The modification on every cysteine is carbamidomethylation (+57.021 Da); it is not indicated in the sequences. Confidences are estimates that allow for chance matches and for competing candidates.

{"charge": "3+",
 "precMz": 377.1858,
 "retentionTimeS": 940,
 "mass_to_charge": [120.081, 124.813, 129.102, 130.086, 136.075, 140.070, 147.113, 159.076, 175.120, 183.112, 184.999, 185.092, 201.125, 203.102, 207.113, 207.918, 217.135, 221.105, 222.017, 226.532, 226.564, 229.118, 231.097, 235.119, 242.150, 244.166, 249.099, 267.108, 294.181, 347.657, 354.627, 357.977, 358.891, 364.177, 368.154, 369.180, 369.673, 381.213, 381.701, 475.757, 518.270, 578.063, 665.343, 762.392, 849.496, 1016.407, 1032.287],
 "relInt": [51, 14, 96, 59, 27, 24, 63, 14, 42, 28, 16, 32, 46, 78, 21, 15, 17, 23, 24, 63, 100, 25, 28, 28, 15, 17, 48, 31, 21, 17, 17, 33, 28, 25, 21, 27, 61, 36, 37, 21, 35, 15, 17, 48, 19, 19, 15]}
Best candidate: TEHPFHSFK (confidence 0.99)
Molecular formula: C53H72N14O14 | Calculated mass: 1128.5352 Da | Share of listed intensity explained: 38% | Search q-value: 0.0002 | Neutral mass: 1128.536 Da
Identified fragments:
y1-H2O	129.102
a2	203.102
y1	147.113
y1-NH3	130.086
imm F	120.081
y6	762.392
y6^2	381.701
y3	381.213
y4	518.270
b2	231.097
y2	294.181
b3	368.154
y5	665.343

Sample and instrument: Source species: Fomitopsis pinicola. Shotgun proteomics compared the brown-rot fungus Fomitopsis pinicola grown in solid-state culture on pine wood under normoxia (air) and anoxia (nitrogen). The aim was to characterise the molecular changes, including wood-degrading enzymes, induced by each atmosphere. Proteolysis was carried out with trypsin. These spectra were measured on Orbitrap Exploris 480.